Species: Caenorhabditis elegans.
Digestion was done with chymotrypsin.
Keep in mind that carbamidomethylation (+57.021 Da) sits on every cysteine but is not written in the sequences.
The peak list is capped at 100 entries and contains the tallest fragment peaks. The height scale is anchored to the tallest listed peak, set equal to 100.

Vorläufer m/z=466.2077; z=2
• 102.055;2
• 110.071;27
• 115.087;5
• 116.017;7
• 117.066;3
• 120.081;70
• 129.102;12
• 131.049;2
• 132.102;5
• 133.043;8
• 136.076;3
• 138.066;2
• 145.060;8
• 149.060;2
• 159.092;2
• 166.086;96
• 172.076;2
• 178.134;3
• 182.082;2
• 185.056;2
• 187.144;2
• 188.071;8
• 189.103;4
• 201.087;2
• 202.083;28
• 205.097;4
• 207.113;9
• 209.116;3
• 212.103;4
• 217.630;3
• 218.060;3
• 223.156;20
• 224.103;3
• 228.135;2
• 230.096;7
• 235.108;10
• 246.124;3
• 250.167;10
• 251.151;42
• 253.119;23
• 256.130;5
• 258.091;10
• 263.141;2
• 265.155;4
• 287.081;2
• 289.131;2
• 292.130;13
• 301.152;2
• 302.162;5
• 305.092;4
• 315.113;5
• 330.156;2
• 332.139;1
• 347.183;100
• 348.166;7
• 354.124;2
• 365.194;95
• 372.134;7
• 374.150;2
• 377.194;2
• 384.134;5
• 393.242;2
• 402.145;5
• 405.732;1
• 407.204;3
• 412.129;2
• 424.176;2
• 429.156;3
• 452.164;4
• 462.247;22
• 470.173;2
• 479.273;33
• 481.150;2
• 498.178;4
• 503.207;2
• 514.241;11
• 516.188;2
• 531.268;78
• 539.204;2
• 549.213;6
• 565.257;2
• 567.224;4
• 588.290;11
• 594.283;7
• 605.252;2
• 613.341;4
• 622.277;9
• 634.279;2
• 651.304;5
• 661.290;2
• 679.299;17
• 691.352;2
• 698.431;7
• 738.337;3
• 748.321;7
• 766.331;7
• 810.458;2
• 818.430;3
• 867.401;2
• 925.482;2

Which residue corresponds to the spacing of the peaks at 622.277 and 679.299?
The residue mass of glycine (G) is 57.021, which matches the gap of 57.022.

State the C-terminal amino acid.
Phenylalanine (F).

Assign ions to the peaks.
y(1) +F 166.09 | y(2) +S 253.12 | y(4) +CG 470.17 | y(5) +P 567.22 | b(2) +HL 251.15 | b(3) +N 365.19 | b(4) +P 462.25 | b(5) +C 622.28 | b(6) +G 679.30 | b(7) +S 766.33 | y(2)-H2O 235.11 | y(3)-H2O 292.13 | y(4)-H2O 452.16 | y(5)-H2O 549.21 | b(3)-H2O 347.18 | b(3)-NH3 348.17 | b(5)-NH3 605.25 | b(6)-H2O 661.29 | b(7)-H2O 748.32 | a(2) 223.16 | a(5) 594.28 | a(6) 651.30 | a(7) 738.34 | int(GS-CO) 117.07 | int(GS) 145.06 | int(NP) 212.10 | int(CG) 218.06 | int(LN) 228.14 | int(PC-CO) 230.10 | int(PC) 258.09 | int(CGS-H2O) 287.08 | int(CGS) 305.09 | int(PCG) 315.11 | int(NPC) 372.13 | int(PCGS) 402.15 | int(NPCG) 429.16 | imm(H) 110.07 | imm(F) 120.08 | imm(C(cam)) 133.04

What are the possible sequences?
#1 HLNPCGSF	0.99